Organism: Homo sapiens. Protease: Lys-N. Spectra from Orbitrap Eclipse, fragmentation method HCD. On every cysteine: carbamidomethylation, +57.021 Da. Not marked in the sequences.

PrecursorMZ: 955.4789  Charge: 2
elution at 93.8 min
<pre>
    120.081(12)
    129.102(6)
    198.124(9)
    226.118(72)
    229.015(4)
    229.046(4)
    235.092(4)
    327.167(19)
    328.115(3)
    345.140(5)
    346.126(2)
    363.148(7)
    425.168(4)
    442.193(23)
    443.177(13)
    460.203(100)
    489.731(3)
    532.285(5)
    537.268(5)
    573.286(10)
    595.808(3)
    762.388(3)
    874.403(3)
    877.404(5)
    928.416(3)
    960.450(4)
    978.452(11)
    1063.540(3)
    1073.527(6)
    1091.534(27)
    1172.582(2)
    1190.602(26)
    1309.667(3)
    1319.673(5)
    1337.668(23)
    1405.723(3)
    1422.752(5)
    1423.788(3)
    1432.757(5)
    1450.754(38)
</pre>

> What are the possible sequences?
KAQGFTEDTIVFLPQTD - almost certain

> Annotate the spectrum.
235.092 is y2 +TD, 363.148 is y3 +Q, 460.203 is y4 +P, 573.286 is y5 +L, 532.285 is b5, 877.404 is b8 +TED, 978.452 is b9 +T, 489.731 is b9++, 1091.534 is b10 +I, 1190.602 is b11 +V, 595.808 is b11++, 1337.668 is b12 +F, 1450.754 is b13 +L, 345.140 is y3-H2O, 346.126 is y3-NH3, 442.193 is y4-H2O, 443.177 is y4-NH3, 960.450 is b9-H2O, 1073.527 is b10-H2O, 537.268 is b10-H2O++, 1172.582 is b11-H2O, 1319.673 is b12-H2O, 1432.757 is b13-H2O, 1063.540 is a10, 1309.667 is a12, 1422.752 is a13, 198.124 is int. PQ-CO, 226.118 is int. PQ, 327.167 is int. PQT, 120.081 is Imm-F